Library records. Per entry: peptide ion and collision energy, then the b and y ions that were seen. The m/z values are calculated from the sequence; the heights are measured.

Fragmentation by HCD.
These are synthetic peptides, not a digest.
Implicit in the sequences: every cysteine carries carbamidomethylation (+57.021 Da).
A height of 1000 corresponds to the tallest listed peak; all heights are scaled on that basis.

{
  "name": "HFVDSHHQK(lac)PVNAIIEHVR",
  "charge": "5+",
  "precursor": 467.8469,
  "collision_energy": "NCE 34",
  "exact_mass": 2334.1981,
  "m_z": [143.071, 175.119, 274.187, 285.135, 327.190, 384.203, 411.246, 430.694, 494.723, 499.230, 540.289, 594.781, 653.373, 723.321, 766.457, 837.494, 951.537],
  "h": [73, 1000, 93, 281, 152, 88, 377, 126, 306, 143, 513, 602, 712, 193, 268, 116, 111],
  "annotation": ["b2^2", "y1", "y2", "b2", "y5^2", "b3", "y3", "b7^2", "b8^2", "b4", "y4", "b9^2", "y5", "b6", "y6", "y7", "y8"]
}

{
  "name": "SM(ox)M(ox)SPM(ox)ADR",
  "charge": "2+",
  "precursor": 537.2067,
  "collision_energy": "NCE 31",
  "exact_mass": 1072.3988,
  "m_z": [175.119, 235.075, 290.146, 303.139, 346.655, 361.183, 382.110, 420.173, 469.142, 493.691, 508.218, 566.195, 605.271, 692.303, 839.339, 899.294],
  "h": [239, 1000, 87, 43, 19, 124, 262, 95, 140, 190, 47, 15, 830, 670, 895, 21],
  "annotation": ["y1", "b2", "y2", "y5^2", "y6^2", "y3", "b3", "y7^2", "b4", "y8^2", "y4", "b5", "y5", "y6", "y7", "b8"]
}

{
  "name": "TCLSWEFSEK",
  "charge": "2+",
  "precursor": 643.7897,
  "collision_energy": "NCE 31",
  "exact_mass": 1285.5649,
  "m_z": [147.113, 262.086, 276.155, 320.153, 363.187, 375.170, 462.202, 510.256, 593.266, 639.298, 648.281, 825.378, 912.410, 1025.494, 1140.467, 1185.525],
  "h": [1000, 915, 118, 8, 216, 77, 221, 287, 134, 145, 41, 273, 698, 800, 22, 57],
  "annotation": ["y1", "b2", "y2", "y5^2", "y3", "b3", "b4", "y4", "y9^2", "y5", "b5", "y6", "y7", "y8", "b9", "y9"]
}

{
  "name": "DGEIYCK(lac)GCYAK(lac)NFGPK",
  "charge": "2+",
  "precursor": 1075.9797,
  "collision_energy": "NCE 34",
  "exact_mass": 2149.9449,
  "m_z": [147.113, 173.056, 244.166, 301.187, 302.098, 415.182, 448.255, 562.298, 762.414, 833.452, 996.515, 1213.567],
  "h": [78, 216, 159, 326, 1000, 214, 285, 391, 267, 243, 255, 171],
  "annotation": ["y1", "b2", "y2", "y3", "b3", "b4", "y4", "y5", "y6", "y7", "y8", "y10"]
}

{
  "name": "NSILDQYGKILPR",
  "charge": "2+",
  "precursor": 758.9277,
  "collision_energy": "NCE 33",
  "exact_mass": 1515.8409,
  "m_z": [175.119, 202.082, 272.172, 315.166, 385.256, 428.250, 543.277, 671.336, 671.872, 1132.600, 1342.737],
  "h": [429, 208, 1000, 110, 162, 46, 56, 133, 55, 33, 72],
  "annotation": ["y1", "b2", "y2", "b3", "y3", "b4", "b5", "b6", "b12^2", "b10", "b12"]
}

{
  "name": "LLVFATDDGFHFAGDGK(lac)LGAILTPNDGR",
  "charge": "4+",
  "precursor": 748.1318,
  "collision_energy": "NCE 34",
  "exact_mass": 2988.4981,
  "m_z": [174.087, 175.119, 227.175, 232.140, 279.635, 326.244, 330.159, 558.263, 659.311, 772.395, 885.479, 1013.537, 1126.621],
  "h": [149, 854, 805, 319, 195, 250, 161, 614, 585, 1000, 385, 222, 111],
  "annotation": ["y3^2", "y1", "b2", "y2", "y5^2", "b3", "y6^2", "y5", "y6", "y7", "y8", "y10", "y11"]
}

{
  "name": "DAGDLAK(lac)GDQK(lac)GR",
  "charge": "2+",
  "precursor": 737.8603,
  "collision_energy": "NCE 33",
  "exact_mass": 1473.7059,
  "m_z": [175.119, 187.071, 232.140, 244.093, 359.120, 432.257, 466.743, 472.204, 502.262, 543.241, 560.315, 675.342, 732.363, 743.357, 932.480, 1003.517, 1116.601, 1231.628, 1288.649],
  "h": [269, 208, 124, 203, 417, 74, 80, 102, 25, 67, 226, 94, 1000, 34, 747, 663, 172, 26, 62],
  "annotation": ["y1", "b2", "y2", "b3", "b4", "y3", "y7^2", "b5", "y8^2", "b6", "y4", "y5", "y6", "b7", "y7", "y8", "y9", "y10", "y11"]
}

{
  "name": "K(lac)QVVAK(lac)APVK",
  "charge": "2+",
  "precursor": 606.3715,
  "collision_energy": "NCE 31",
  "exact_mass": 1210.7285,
  "m_z": [147.113, 246.181, 329.182, 343.234, 392.750, 414.271, 428.250, 435.258, 483.785, 506.313, 527.319, 598.356, 614.387, 685.424, 784.493, 869.509, 883.561, 966.562, 1011.620, 1065.630],
  "h": [195, 37, 1000, 648, 5, 271, 578, 9, 12, 3, 76, 109, 157, 495, 697, 27, 887, 1, 122, 4],
  "annotation": ["y1", "y2", "b2", "y3", "y7^2", "y4", "b3", "b7^2", "b8^2", "y9^2", "b4", "b5", "y5", "y6", "y7", "b7", "y8", "b8", "y9", "b9"]
}

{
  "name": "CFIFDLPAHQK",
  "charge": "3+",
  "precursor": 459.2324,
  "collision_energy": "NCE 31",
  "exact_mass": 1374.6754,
  "m_z": [147.113, 206.619, 275.171, 290.664, 308.106, 347.206, 404.719, 412.230, 421.190, 478.253, 483.267, 534.795, 568.259, 580.320, 683.286, 693.404, 796.370, 808.431, 955.500],
  "h": [144, 6, 107, 636, 487, 98, 42, 244, 498, 168, 260, 28, 94, 1000, 204, 54, 26, 108, 73],
  "annotation": ["y1", "y3^2", "y2", "y5^2", "b2", "y6^2", "y7^2", "y3", "b3", "y8^2", "y4", "y9^2", "b4", "y5", "b5", "y6", "b6", "y7", "y8"]
}

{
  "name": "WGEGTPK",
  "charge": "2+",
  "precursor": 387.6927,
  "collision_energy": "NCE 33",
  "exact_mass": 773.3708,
  "m_z": [147.113, 244.108, 244.166, 345.213, 402.235],
  "h": [1000, 510, 165, 143, 283],
  "annotation": ["y1", "b2", "y2", "y3", "y4"]
}